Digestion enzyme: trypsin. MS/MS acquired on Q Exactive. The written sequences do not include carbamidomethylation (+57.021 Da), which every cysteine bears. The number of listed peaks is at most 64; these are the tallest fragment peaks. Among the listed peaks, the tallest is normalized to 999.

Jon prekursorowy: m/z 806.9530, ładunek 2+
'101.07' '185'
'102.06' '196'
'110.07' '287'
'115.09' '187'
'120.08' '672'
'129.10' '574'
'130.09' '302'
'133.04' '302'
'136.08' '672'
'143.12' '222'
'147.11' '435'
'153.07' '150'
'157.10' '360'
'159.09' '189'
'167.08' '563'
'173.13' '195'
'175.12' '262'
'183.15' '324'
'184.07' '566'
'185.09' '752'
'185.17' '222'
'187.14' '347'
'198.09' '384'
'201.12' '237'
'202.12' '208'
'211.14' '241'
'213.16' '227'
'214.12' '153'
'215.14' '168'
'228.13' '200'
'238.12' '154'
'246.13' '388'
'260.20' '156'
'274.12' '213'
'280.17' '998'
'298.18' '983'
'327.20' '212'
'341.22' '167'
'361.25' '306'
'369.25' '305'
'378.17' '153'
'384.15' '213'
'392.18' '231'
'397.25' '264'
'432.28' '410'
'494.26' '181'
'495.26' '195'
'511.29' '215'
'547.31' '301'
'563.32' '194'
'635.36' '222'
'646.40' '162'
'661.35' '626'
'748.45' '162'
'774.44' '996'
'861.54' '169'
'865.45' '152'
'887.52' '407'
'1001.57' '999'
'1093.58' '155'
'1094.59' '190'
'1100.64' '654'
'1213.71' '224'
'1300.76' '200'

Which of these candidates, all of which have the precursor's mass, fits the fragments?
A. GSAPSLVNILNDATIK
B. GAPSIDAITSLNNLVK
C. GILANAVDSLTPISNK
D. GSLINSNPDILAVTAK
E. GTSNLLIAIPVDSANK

Option A.

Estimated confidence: secure, 99%
Annotated peaks:
y1 147.11
y2 260.20
y3 361.25
y4 432.28
y5 547.31
y6 661.35
y7 774.44
y8 887.52
y9 1001.57
y10 1100.64
y11 1213.71
y12 1300.76
y1-H2O 129.10
y1-NH3 130.09
b3-H2O 198.09
b6-H2O 495.26
internal PSL-H2O 280.17
internal PSL 298.18
internal LVN 327.20
internal NIL 341.22
internal PSLV 397.25
internal PSLVN 511.29